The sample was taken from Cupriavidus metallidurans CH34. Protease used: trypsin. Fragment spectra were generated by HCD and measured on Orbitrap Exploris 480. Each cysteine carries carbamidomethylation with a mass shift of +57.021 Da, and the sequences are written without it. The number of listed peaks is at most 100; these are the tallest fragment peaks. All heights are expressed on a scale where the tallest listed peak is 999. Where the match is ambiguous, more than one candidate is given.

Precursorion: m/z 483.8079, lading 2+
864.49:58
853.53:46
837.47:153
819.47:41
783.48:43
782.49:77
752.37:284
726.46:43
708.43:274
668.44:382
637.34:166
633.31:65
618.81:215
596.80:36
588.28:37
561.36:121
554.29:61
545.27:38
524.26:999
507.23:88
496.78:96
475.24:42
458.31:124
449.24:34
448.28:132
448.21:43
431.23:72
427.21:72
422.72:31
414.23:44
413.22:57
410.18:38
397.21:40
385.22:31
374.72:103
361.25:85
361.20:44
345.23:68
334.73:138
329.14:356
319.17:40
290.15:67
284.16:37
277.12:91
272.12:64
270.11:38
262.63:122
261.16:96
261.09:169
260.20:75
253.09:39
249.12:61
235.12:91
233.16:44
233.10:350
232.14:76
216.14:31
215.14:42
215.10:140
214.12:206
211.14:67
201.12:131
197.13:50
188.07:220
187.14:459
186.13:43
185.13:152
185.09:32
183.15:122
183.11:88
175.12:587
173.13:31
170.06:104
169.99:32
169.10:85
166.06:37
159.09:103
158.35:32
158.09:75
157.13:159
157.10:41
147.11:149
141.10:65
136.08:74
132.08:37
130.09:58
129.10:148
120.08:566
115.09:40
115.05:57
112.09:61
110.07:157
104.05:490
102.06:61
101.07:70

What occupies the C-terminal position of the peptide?
R = arginine.

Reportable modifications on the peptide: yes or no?
Negative.

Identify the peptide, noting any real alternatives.
LANPILIGR [99%]

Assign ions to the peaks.
112.09 immonium R-NH3 | 157.13 a2+ | 158.09 y1-NH3+ | 175.12 y1+ | 185.13 b2+ | 232.14 y2+ | 334.73 y6++ | 345.23 y3+ | 458.31 y4+ | 668.44 y6+ | 782.49 y7+ | 853.53 y8+

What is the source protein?
Fused malic enzyme oxidoreductase phosphotransacetylase (maeB1, Q1LIV8), residues 572 to 580.